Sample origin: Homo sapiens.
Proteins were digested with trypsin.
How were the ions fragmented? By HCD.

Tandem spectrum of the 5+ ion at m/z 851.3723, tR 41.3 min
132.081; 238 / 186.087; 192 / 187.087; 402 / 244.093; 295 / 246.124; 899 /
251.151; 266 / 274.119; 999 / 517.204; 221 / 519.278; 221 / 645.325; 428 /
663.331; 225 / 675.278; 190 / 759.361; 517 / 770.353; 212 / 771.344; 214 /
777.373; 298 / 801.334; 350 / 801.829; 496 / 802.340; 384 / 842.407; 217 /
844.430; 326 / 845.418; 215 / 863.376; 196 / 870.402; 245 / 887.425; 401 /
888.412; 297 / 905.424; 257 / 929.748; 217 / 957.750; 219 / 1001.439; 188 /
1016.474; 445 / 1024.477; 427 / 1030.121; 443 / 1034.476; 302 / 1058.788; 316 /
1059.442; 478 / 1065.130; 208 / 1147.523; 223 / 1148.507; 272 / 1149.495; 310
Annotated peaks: 186.087 (int(GQ)), 244.093 (int(NE)), 246.124 (a2), 251.151 (int(LH)), 274.119 (b2), 517.204 (b4), 519.278 (y5), 645.325 (y7-H2O), 663.331 (y7), 675.278 (b6), 759.361 (y8-H2O), 770.353 (b7-H2O), 777.373 (y8), 887.425 (y9-H2O), 888.412 (y9-NH3), 1016.474 (y10-H2O), 1034.476 (y10)
Possible peptides:
1. SWNEGTLSGQSSESGIEEELHHESGQYQMEQNGSPTSSK picked at isotope +1 [40%]
2. SWNEGTLSGQSSESGIEEELHHESGQ[Deamidated]YQMEQNGSPTSSK [5%]
3. SWNEGTLSGQSSESGIEEELHHESGQYQ[Deamidated]MEQNGSPTSSK [5%]
4. SWNEGTLSGQ[Deamidated]SSESGIEEELHHESGQYQMEQNGSPTSSK [5%]
Precursor neutral mass: 4251.825 Da (M+1 peak)